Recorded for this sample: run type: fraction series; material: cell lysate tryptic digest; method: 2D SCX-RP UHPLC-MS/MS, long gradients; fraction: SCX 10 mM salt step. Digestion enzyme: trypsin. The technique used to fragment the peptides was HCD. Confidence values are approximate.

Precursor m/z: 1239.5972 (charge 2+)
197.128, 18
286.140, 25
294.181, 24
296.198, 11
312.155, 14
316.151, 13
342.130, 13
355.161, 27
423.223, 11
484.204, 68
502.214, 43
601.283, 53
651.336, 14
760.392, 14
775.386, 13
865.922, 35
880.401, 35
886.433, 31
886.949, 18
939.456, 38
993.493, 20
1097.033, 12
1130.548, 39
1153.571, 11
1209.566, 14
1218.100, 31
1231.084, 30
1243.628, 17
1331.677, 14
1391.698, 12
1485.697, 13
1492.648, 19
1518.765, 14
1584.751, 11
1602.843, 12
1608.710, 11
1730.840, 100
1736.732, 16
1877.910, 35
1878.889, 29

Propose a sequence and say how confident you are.
[+43.0058]-EISEVFPDQFIHLGGDEVEFK (99%)

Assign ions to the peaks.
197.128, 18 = none
286.140, 25 = b2
294.181, 24 = y2
296.198, 11 = none
312.155, 14 = none
316.151, 13 = SEV internal
342.130, 13 = none
355.161, 27 = b3-H2O
423.223, 11 = y3
484.204, 68 = b4-H2O
502.214, 43 = b4
601.283, 53 = b5
651.336, 14 = y5
760.392, 14 = none
775.386, 13 = none
865.922, 35 = y15²⁺
880.401, 35 = y8
886.433, 31 = none
886.949, 18 = none
939.456, 38 = y16²⁺
993.493, 20 = y9
1097.033, 12 = y19²⁺
1130.548, 39 = y10
1153.571, 11 = y20²⁺
1209.566, 14 = none
1218.100, 31 = none
1231.084, 30 = precursor-NH3²⁺
1243.628, 17 = y11
1331.677, 14 = none
1391.698, 12 = none
1485.697, 13 = b12
1492.648, 19 = none
1518.765, 14 = y13
1584.751, 11 = none
1602.843, 12 = none
1608.710, 11 = none
1730.840, 100 = y15
1736.732, 16 = none
1877.910, 35 = y16
1878.889, 29 = none

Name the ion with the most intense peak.
That peak, m/z 1730.840, is y15: the last 15 residues (PDQFIHLGGDEVEFK), charge 1+.

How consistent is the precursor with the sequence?
Calculated m/z 1239.5948 implies an error of +1.9 ppm.

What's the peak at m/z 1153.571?
Ion y20²⁺ is the peak at m/z 1153.571: the last 20 residues (ISEVFPDQFIHLGGDEVEFK), charge 2+.

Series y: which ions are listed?
y2, y3, y5, y8, y9, y10, y11, y13, y15, y16, y19 and y20.